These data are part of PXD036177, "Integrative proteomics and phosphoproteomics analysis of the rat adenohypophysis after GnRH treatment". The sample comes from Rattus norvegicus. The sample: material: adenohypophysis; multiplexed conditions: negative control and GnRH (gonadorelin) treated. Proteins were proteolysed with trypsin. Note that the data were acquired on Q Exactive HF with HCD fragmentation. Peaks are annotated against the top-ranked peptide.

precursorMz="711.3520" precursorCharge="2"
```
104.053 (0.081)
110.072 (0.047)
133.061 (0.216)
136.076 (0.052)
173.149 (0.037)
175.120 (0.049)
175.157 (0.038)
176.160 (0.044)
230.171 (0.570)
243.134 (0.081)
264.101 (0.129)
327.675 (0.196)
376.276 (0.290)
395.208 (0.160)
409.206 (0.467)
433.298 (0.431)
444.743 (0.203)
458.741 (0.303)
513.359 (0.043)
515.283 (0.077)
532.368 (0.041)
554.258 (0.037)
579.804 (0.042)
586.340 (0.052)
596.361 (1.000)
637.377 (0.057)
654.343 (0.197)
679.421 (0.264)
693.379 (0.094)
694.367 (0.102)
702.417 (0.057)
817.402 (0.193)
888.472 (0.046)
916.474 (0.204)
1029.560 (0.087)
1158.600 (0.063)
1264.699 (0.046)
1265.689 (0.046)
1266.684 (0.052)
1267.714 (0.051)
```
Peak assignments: {"y1 +N": 133.06, "y2 +M": 264.10, "b4": 654.34, "b5 +Y": 817.40, "b5²⁺": 409.21, "b6 +V": 916.47, "b6²⁺": 458.74, "b7 +L": 1029.56, "b7²⁺": 515.28, "b8 +E": 1158.60, "b8²⁺": 579.80, "a6": 888.47, "imm(M)": 104.05, "imm(H)": 110.07, "imm(Y)": 136.08, "cleaved tag": 230.17}
Suggested sequence: [+229.1629]-THADYVLEMN
Estimated probability: 99%
PTMs: a TMT 6/10/11-plex tag on the N-terminus
Chemical formula: C59[13C]4H97N14[15N]O20S
Monoisotopic mass: 1420.6860 Da
Mass error: +2.5 ppm
Cleavages seen: 6 of 9
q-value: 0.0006
Specificity: one end was not made by the enzyme